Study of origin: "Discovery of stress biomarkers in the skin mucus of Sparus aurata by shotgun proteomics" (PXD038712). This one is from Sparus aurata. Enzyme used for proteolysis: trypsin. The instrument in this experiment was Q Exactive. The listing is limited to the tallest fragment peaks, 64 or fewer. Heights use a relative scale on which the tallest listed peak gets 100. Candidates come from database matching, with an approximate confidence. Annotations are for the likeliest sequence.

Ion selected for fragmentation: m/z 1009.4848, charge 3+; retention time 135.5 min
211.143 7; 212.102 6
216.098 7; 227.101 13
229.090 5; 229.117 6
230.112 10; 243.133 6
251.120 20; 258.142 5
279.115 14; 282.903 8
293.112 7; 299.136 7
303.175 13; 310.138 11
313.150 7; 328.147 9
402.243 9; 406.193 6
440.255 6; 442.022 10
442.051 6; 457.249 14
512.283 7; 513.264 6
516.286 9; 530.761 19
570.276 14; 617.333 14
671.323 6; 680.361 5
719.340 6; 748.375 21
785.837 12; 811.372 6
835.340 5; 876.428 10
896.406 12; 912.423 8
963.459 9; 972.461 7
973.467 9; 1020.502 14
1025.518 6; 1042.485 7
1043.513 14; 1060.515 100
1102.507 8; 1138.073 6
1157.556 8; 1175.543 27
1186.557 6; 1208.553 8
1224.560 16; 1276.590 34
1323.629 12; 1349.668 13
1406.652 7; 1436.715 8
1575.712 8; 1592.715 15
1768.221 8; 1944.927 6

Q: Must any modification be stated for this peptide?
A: None to report.

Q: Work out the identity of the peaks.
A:
303.18,y(2) +QR
402.24,y(3) +V
516.29,y(4) +N
617.33,y(5) +T
748.38,y(6) +M
876.43,y(7) +Q
963.46,y(8) +S
1060.52,y(9) +P
530.76,y(9)++
1175.54,y(10) +D
1276.59,y(11) +T
1592.72,y(14) +STQ
279.12,b(2) +MF
719.34,b(6)
1208.55,b(11)
1575.71,y(14)-NH3
251.12,a(2)
212.10,internal-TQ-H2O
216.10,internal-SQ
227.10,internal-PE
230.11,internal-TQ
243.13,internal-LE
310.14,internal-PET-H2O
313.15,internal-PSQ
328.15,internal-PET
570.28,internal-PETLE
671.32,internal-PETLET

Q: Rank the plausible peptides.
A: MFPETLETGTTILSTQTDPSQMTNVQR (confidence 99%)